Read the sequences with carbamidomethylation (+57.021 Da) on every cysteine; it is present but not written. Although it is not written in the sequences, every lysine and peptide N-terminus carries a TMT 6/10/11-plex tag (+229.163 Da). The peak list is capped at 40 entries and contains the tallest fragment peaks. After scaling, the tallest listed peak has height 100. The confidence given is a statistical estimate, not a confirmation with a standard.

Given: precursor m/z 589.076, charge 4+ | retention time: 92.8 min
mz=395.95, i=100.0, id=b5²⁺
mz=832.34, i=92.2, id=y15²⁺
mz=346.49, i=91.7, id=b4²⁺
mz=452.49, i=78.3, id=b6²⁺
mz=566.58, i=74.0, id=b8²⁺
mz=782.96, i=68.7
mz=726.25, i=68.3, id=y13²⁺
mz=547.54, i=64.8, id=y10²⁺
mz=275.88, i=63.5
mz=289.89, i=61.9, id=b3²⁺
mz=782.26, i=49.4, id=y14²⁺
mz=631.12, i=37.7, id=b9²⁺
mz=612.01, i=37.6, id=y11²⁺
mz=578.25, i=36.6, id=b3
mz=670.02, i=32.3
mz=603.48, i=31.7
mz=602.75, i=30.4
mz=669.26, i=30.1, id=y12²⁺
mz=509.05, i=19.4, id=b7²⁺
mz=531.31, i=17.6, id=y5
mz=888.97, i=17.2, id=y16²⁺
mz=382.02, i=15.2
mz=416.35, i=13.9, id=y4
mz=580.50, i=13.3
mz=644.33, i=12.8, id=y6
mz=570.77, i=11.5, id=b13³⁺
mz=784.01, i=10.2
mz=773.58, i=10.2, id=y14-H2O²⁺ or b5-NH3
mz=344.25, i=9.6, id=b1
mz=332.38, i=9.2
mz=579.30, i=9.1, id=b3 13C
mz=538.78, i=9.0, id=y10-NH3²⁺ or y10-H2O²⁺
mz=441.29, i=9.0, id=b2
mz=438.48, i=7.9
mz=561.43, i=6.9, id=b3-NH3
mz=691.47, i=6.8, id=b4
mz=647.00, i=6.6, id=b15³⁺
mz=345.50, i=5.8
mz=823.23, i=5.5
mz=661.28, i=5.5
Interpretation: NPHLVLLDEPTNHLDVAAR
Match confidence: 0.99
Explained intensity: 77%

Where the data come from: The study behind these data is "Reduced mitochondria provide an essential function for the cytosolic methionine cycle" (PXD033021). The sample was taken from Paratrimastix pyriformis. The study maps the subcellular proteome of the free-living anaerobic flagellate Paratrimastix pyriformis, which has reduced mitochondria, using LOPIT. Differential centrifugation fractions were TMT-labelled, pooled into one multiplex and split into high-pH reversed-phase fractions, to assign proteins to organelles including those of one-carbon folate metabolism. Conditions of this sample: material: cells; tmt channels: differential centrifugation subcellular fractions (LOPIT). Digested with trypsin. Peptides were fragmented with CID and the spectra were recorded on Orbitrap Fusion. MS2 resolution: low (0.5 m/z tolerance).